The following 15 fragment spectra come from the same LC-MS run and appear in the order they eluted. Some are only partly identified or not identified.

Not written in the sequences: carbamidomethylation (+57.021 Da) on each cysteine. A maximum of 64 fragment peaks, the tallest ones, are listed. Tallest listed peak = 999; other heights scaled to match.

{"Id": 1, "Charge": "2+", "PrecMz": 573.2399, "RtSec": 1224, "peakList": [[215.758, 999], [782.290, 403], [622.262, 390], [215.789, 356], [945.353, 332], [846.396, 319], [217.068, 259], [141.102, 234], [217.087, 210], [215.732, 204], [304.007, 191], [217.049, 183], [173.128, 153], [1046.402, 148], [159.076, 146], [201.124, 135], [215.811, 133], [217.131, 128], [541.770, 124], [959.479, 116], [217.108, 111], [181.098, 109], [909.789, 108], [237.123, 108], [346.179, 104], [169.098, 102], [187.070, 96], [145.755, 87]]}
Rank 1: VTYCSAECR
Reliability: 99%
Runners-up: none
Elemental formula: C45H72N14O17S2
Precursor mass error: +1.0 ppm
Explained intensity: 28%
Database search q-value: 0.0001
Neutral mass: 1144.465 Da
Identified fragments: 173.13 a2, 201.12 b2, 346.18 b3-18, 622.26 y5, 782.29 y6, 945.35 y7, 1046.40 y8

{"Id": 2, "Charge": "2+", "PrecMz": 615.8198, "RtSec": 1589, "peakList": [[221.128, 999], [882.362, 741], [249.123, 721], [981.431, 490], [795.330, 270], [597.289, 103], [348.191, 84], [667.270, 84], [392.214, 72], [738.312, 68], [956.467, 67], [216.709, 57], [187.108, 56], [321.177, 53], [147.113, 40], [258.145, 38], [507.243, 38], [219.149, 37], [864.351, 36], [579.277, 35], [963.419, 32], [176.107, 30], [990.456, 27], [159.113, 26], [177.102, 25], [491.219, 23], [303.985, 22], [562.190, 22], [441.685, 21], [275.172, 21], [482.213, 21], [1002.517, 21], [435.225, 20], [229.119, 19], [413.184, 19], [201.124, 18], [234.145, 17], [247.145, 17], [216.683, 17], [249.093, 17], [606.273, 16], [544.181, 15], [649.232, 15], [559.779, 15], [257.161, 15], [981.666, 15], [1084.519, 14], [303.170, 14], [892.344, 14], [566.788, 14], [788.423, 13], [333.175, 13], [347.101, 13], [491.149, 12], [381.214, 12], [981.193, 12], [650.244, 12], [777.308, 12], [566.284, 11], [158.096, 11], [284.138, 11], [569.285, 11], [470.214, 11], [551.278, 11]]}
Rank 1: VEDVERLDQK
Reliability: 90%
Runners-up: none
Elemental formula: C51H87N15O20
Precursor mass error: -0.1 ppm
Explained intensity: 6%
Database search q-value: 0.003
Neutral mass: 1229.625 Da
Identified fragments: 147.11 y1, 201.12 a2, 229.12 b2, 257.16 y2-18, 258.15 y2-17, 275.17 y2, 566.28 y9(2+), 566.79 y9(2+) M+1, 788.42 y6, 956.47 b8, 1002.52 y8, 1084.52 b9
Likely also present: TFVSGACDASSK (2+, m/z 615.28): 234.15 y2, 249.12 b2, 321.18 y3, 348.19 b3, 392.21 y4, 435.23 b4, 507.24 y5, 667.27 y6, 738.31 y7, 795.33 y8, 882.36 y9, 981.43 y10

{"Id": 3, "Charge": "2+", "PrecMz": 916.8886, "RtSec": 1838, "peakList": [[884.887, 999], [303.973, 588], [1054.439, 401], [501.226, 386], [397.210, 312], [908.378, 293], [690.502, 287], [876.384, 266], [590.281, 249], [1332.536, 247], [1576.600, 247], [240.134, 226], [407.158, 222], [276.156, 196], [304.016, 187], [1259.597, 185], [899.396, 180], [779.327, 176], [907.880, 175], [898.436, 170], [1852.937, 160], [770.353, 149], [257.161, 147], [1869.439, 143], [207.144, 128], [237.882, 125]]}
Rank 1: KQEDFMTTM(ox)DANEEK
Reliability: 90%
Runners-up: none
Elemental formula: C74H117N19O31S2
Precursor mass error: +1.2 ppm
Explained intensity: 55%
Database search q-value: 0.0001
Neutral mass: 1831.763 Da
Identified fragments: 240.13 b2-17, 257.16 b2, 276.16 y2, 501.23 b4, 590.28 y5, 779.33 b6, 884.89 precursor-64(2+), 907.88 precursor-18(2+), 908.38 precursor-17(2+), 1054.44 y9, 1332.54 y11, 1576.60 y13

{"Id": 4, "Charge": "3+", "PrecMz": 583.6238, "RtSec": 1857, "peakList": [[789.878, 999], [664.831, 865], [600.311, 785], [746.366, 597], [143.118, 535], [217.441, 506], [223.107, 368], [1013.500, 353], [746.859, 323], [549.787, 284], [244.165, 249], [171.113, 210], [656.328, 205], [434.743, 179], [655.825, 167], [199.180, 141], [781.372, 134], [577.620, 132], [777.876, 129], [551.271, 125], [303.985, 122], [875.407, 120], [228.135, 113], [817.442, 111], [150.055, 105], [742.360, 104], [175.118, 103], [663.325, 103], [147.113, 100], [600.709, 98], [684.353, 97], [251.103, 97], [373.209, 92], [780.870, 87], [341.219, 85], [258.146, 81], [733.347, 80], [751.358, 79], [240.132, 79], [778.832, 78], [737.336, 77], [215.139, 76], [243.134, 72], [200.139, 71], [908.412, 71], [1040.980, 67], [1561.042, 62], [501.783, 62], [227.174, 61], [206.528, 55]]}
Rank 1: GLSYETTESPRPAGQR
Reliability: 90%
Runners-up: none
Elemental formula: C73H117N23O27
Precursor mass error: +0.4 ppm
Explained intensity: 60%
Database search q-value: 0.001
Neutral mass: 1747.850 Da
Identified fragments: 143.12 a2, 171.11 b2, 175.12 y1, 223.11 int(SY-28), 240.13 b3-18, 251.10 int(SY), 258.15 b3, 434.74 y8(2+), 549.79 y10(2+), 577.62 precursor-18(3+), 600.31 y11(2+), 655.83 y12-18(2+), 656.33 y12-17(2+), 664.83 y12(2+), 746.37 y13(2+), 780.87 y14-18(2+), 781.37 y14-17(2+), 789.88 y14(2+)

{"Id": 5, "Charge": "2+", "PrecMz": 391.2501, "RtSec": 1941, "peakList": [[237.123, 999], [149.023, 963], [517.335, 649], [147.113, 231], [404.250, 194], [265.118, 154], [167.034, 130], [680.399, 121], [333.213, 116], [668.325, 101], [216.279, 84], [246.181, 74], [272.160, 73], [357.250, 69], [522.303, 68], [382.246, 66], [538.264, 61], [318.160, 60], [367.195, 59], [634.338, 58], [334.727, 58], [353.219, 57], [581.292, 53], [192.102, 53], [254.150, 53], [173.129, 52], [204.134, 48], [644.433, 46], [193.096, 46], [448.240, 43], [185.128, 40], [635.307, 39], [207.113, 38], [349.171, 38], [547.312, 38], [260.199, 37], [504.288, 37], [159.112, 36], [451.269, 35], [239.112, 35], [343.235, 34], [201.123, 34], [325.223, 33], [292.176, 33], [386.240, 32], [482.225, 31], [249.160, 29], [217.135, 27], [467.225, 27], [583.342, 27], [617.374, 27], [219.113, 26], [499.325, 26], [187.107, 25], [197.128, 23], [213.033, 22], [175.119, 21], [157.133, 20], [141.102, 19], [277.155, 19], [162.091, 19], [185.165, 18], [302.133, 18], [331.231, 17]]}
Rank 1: HTLVALK
Reliability: 80%
Runners-up: HLLSALK, 10%
Neutral mass: 780.486 Da
Identified fragments, taking the likeliest candidate: 147.11 y1, 217.14 b4-18(2+), 239.11 b2, 260.20 y2, 331.23 y3, 382.25 precursor-18(2+), 451.27 b4, 504.29 b5-18, 522.30 b5, 617.37 b6-18, 644.43 y6
Likely also present: TYLASVK (2+, m/z 391.23): 246.18 y2, 265.12 b2, 333.21 y3, 404.25 y4, 517.34 y5, 680.40 y6

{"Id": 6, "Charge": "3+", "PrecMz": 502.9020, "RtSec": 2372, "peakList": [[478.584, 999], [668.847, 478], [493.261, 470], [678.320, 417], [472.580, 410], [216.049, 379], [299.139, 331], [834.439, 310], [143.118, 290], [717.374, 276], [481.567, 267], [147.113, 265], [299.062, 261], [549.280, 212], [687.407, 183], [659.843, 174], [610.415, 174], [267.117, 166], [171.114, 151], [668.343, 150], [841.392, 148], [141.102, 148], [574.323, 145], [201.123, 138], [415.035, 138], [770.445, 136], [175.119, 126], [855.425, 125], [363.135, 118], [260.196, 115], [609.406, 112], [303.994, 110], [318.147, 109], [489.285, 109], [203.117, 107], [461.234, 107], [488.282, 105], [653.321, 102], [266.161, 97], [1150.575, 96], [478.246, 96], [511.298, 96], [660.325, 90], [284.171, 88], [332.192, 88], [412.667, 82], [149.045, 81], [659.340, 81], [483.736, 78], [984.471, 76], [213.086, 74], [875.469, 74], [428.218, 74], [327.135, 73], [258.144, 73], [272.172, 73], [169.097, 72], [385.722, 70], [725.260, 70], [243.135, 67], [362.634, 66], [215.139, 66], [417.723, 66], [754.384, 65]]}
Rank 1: M(ox)FDLETNEHVQK
Reliability: 90%
Runners-up: none
Elemental formula: C64H99N17O23S
Precursor mass error: +1.4 ppm
Explained intensity: 14%
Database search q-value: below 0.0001
Neutral mass: 1505.684 Da
Identified fragments: 147.11 y1, 258.14 y2-17, 267.12 a2, 428.22 y7(2+), 481.57 precursor-64(3+), 483.74 y8-18(2+), 511.30 y4, 549.28 y9(2+), 754.38 y6, 855.43 y7, 984.47 y8
Likely also present: AVM(ox)LLEGQK (2+, m/z 502.78): 171.11 b2, 318.15 b3, 332.19 y3, 461.23 y4, 834.44 y7

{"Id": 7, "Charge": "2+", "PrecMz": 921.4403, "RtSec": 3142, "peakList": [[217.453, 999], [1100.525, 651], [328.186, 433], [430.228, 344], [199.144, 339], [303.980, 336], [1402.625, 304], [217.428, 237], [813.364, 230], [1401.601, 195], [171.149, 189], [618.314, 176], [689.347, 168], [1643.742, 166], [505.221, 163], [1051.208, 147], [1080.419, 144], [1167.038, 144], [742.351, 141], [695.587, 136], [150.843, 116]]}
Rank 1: VVELGDEPQADAIDDQK
Reliability: 90%
Runners-up: none
Elemental formula: C77H124N20O32
Precursor mass error: -1.6 ppm
Explained intensity: 47%
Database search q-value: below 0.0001
Neutral mass: 1840.866 Da
Identified fragments: 171.15 a2, 199.14 b2, 328.19 b3, 505.22 y4, 618.31 y5, 689.35 y6, 813.36 y15-18(2+), 1100.53 y10, 1401.60 y13, 1643.74 y15

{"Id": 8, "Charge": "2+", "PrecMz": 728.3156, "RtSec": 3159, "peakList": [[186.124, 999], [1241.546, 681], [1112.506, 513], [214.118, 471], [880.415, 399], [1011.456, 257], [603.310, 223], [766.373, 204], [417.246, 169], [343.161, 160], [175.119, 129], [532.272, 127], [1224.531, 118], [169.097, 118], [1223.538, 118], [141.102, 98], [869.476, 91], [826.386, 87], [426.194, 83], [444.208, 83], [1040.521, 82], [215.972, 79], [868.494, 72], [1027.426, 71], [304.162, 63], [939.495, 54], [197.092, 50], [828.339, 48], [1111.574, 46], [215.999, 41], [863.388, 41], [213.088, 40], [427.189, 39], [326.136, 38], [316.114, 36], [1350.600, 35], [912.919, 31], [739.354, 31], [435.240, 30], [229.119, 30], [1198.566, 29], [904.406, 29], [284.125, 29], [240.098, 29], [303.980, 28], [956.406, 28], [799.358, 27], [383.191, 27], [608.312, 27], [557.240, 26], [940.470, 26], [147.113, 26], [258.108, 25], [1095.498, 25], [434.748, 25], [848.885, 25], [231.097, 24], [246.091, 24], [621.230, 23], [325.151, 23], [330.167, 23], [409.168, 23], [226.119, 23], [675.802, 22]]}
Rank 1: EGEIAQFCCDVK
Reliability: 90%
Runners-up: none
Elemental formula: C60H94N16O22S2
Precursor mass error: -0.2 ppm
Explained intensity: 3%
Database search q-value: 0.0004
Neutral mass: 1454.617 Da
Identified fragments: 147.11 y1, 316.11 b3, 828.34 y6, 956.41 y7, 1027.43 y8
Likely also present: NVETMNYADIER (2+, m/z 727.83): 175.12 y1, 214.12 b2, 304.16 y2, 343.16 b3, 417.25 y3, 444.21 b4, 532.27 y4, 603.31 y5, 766.37 y6, 880.42 y7, 1011.46 y8, 1112.51 y9, 1241.55 y10

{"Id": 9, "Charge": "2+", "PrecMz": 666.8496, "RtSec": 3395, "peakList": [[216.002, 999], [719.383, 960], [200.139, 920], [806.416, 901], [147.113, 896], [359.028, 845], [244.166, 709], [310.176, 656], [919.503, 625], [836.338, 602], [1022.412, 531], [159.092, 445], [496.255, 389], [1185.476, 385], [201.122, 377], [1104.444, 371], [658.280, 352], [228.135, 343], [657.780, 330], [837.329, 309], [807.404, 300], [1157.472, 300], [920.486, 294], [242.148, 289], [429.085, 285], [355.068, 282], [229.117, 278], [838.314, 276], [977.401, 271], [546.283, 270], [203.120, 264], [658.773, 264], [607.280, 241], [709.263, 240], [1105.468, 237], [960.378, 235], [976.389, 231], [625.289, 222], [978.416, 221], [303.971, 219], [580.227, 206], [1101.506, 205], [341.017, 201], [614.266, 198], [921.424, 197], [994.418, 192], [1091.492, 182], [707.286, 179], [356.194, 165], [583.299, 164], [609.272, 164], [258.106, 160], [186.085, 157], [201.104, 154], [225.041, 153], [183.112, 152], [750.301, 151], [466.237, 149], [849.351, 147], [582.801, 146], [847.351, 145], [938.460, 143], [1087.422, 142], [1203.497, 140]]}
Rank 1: DLGQLSPGVQYR
Reliability: 90%
Runners-up: none
Elemental formula: C58H93N17O19
Precursor mass error: +1.0 ppm
Explained intensity: 16%
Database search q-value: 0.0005
Neutral mass: 1331.685 Da
Identified fragments: 201.12 a2, 229.12 b2, 466.24 y3, 719.38 y6, 806.42 y7, 919.50 y8

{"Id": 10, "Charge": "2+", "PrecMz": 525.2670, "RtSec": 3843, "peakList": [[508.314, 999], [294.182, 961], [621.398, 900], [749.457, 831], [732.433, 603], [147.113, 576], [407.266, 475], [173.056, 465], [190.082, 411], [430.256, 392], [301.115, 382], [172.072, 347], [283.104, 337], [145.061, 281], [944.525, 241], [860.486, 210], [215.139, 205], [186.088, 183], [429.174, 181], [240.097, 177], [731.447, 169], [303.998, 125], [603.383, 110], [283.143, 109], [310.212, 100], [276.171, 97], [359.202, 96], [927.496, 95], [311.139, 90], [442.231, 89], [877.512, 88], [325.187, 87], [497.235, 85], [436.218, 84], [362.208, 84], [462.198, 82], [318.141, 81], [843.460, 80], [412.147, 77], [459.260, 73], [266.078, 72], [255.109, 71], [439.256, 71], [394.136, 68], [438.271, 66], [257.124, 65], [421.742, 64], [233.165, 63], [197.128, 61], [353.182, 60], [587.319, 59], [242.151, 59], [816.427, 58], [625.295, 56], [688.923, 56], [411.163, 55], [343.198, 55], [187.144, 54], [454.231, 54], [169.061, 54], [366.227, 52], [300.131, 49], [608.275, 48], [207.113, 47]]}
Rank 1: SDFLLDPSR
Reliability: 90%
Runners-up: none
Elemental formula: C46H72N12O16
Precursor mass error: +0.5 ppm
Explained intensity: 1%
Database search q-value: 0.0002
Neutral mass: 1048.519 Da
Identified fragments: 359.20 y3, 587.32 y5
Likely also present: DGQQLTLFK (2+, m/z 525.29): 147.11 y1, 173.06 b2, 294.18 y2, 301.12 b3, 407.27 y3, 429.17 b4, 508.31 y4, 621.40 y5, 749.46 y6, 877.51 y7

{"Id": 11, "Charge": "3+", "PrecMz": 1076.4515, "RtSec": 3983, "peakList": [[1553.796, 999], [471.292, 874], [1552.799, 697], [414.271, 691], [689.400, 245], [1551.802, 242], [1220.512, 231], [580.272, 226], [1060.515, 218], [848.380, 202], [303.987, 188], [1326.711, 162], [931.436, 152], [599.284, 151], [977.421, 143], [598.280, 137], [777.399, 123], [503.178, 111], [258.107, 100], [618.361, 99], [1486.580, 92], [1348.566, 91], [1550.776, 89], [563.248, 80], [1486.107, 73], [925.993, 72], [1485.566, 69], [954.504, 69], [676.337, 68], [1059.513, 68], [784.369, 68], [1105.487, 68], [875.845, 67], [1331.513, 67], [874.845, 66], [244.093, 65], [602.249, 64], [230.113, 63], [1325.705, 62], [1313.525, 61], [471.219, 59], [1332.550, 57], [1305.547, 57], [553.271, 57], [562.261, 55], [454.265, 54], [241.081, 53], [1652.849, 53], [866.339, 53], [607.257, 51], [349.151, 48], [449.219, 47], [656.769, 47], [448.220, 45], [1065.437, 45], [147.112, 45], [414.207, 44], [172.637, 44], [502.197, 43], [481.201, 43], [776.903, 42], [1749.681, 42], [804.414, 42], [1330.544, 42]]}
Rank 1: QEFDVMEDHAQGDYTLQDQEGDM(ox)DPGLK
Reliability: 90%
Runners-up: none
Elemental formula: C134H199N35O54S2
Precursor mass error: -0.5 ppm
Explained intensity: 28%
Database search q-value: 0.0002
Neutral mass: 3226.333 Da
Identified fragments: 147.11 y1, 230.11 a2, 241.08 b2-17, 258.11 b2, 414.27 y4, 502.20 b4-18, 503.18 b4-17, 602.25 b5-17, 656.77 b11-18(2+), 676.34 y6, 848.38 y8, 874.85 b15-18(2+), 977.42 y9, 1105.49 y10, 1220.51 y11, 1313.53 b11-17, 1330.54 b11, 1348.57 y12, 1485.57 b13-17, 1486.58 b13-17 M+1, 1749.68 b15-17

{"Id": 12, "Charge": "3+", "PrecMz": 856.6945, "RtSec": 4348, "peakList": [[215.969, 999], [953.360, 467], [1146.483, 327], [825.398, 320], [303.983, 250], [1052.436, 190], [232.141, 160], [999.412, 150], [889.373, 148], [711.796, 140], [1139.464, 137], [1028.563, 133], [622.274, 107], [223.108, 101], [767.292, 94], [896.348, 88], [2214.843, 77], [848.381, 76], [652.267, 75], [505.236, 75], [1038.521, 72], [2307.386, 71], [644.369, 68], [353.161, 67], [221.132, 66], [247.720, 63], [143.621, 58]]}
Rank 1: SYQAEHGPEFPWSVGEDM(ox)SADGR
Reliability: 99%
Runners-up: none
Elemental formula: C110H154N30O40S
Precursor mass error: -1.7 ppm
Explained intensity: 49%
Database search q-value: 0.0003
Neutral mass: 2567.062 Da
Identified fragments: 223.11 a2, 232.14 y2, 505.24 y5, 622.27 b11(2+), 652.27 y6, 711.80 y13(2+), 767.29 y7, 889.37 y16-18(2+), 896.35 y8, 953.36 y9, 999.41 b9, 1052.44 y10, 1139.46 y11, 1146.48 b10

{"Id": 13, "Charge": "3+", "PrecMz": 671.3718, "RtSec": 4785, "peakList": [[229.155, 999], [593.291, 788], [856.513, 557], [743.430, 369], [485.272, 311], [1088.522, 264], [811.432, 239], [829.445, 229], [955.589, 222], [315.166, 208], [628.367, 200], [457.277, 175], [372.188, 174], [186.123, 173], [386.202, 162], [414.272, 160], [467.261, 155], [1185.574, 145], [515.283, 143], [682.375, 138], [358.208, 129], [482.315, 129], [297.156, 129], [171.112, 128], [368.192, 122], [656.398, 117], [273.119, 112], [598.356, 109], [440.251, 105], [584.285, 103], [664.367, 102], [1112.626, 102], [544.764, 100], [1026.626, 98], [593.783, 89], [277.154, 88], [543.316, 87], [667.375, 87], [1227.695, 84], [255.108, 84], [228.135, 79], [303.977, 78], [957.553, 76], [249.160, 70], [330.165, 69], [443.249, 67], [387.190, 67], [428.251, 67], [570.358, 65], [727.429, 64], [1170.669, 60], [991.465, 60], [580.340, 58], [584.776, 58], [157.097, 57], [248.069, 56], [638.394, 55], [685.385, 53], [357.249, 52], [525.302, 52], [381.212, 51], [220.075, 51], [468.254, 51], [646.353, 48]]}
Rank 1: VQSISLGQGQGPIAERMIK
Reliability: 90%
Runners-up: none
Elemental formula: C86H150N26O27S
Precursor mass error: +2.5 ppm
Explained intensity: 15%
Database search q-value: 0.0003
Neutral mass: 2011.094 Da
Identified fragments: 228.14 b2, 297.16 b3-18, 315.17 b3, 428.25 b4, 515.28 b5, 628.37 b6, 664.37 y12(2+), 667.38 b7-18, 685.39 b7, 811.43 b16(2+), 957.55 y8
Likely also present: LGGSAVISLEGKPL (2+, m/z 670.89): 171.11 b2, 229.16 y2, 357.25 y3, 386.20 b5, 414.27 y4, 485.27 b6, 543.32 y5, 598.36 b7, 656.40 y6, 743.43 y7, 856.51 y8, 955.59 y9, 1026.63 y10, 1112.63 b12, 1170.67 y12, 1227.70 y13

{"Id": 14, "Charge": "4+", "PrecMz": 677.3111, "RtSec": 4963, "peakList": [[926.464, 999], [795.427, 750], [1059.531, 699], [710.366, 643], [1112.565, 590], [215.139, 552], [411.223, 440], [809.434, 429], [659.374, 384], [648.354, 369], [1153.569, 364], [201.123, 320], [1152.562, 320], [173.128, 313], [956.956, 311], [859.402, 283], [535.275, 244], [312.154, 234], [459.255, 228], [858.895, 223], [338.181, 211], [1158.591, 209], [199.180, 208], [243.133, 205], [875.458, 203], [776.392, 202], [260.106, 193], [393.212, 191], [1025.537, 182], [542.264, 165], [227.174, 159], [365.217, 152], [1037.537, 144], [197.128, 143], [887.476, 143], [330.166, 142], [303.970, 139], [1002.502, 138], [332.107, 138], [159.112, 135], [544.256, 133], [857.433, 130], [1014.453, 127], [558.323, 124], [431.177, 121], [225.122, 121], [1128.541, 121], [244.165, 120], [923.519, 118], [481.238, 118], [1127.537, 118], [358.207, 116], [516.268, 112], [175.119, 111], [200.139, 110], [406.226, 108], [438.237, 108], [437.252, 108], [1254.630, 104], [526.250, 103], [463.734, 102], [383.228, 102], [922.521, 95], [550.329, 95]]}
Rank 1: VCYENQPVGEFIHCLQNHPEHV
Reliability: 60%
Runners-up: none
Neutral mass: 2705.215 Da
Identified fragments: 260.11 b2, 481.24 y4, 858.90 y14(2+), 859.40 y14(2+) M+1, 956.96 y16(2+)

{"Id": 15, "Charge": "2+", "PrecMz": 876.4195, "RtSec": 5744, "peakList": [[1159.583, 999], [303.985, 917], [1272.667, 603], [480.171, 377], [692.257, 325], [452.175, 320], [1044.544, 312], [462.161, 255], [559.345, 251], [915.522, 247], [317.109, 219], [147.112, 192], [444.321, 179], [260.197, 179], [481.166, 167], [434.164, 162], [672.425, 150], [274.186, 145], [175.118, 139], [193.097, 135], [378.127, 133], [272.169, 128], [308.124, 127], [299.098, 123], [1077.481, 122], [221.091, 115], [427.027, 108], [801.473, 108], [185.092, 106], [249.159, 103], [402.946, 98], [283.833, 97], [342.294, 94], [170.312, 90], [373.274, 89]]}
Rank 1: DGSGYIDENELDALLK
Reliability: 99%
Runners-up: none
Elemental formula: C75H118N18O30
Precursor mass error: -1.0 ppm
Explained intensity: 63%
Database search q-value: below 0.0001
Neutral mass: 1750.824 Da
Identified fragments: 147.11 y1, 193.10 int(GY-28), 221.09 int(GY), 260.20 y2, 299.10 b4-18, 308.12 int(SGY), 317.11 b4, 373.27 y3, 444.32 y4, 452.18 a5, 462.16 b5-18, 480.17 b5, 559.35 y5, 672.43 y6, 801.47 y7, 915.52 y8, 1044.54 y9, 1159.58 y10, 1272.67 y11

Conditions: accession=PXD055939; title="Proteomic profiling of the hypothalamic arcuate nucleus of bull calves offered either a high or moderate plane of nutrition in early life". Sample origin: Bos taurus. Conditions of this sample: material: hypothalamic arcuate nucleus. The digestion used trypsin. Spectra were acquired by HCD fragmentation; the instrument was Q Exactive HF.